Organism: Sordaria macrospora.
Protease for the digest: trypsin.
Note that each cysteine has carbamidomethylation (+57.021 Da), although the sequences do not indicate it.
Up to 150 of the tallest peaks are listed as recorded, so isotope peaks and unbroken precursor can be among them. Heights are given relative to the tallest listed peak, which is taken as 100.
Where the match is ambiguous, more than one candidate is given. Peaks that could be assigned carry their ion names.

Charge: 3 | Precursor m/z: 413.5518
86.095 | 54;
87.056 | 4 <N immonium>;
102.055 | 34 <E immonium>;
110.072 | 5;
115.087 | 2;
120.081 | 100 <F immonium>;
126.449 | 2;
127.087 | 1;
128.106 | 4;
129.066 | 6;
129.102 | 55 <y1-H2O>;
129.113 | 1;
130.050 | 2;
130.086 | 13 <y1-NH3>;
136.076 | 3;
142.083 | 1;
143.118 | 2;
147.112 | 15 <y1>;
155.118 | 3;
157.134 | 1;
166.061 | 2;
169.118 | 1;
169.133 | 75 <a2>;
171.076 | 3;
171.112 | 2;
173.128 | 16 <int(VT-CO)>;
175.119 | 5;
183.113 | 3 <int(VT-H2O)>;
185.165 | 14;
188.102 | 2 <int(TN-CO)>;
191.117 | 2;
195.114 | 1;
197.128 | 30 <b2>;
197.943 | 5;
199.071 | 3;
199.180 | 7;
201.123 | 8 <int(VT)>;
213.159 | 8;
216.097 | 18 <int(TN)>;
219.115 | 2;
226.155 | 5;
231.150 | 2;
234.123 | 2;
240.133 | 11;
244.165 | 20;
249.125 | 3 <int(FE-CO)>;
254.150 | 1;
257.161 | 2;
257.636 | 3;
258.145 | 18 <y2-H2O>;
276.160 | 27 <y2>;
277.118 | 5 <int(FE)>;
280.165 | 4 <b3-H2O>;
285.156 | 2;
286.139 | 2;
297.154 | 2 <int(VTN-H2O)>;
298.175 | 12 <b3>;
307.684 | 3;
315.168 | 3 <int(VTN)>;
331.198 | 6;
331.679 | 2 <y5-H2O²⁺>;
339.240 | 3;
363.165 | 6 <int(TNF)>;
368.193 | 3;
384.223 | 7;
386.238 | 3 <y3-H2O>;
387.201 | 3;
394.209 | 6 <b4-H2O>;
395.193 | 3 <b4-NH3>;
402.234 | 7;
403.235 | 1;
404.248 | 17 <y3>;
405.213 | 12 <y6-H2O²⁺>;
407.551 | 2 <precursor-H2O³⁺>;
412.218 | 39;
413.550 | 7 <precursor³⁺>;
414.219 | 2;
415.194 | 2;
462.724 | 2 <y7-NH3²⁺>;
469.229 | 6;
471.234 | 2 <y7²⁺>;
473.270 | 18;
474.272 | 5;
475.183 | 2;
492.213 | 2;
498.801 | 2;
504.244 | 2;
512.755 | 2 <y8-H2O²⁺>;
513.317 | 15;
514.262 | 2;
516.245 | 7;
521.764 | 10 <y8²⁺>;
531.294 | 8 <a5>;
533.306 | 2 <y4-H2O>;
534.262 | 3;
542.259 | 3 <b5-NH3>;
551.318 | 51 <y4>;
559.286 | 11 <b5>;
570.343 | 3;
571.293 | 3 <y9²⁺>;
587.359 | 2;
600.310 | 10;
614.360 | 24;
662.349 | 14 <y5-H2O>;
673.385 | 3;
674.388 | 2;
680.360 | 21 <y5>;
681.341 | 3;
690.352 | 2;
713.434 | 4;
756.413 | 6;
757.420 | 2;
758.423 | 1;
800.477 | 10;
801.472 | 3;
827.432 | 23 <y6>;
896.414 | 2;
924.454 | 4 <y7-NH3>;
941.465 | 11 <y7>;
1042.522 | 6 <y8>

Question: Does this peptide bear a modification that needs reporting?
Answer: None.

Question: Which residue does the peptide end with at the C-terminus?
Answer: K = lysine.

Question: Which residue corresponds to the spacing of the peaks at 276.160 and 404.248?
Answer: The difference is 128.088, which corresponds to lysine (K), residue mass 128.095.

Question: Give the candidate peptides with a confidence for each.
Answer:
1) PVTNFEFKEK - 99%

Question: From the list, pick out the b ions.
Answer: b2, b3 and b5.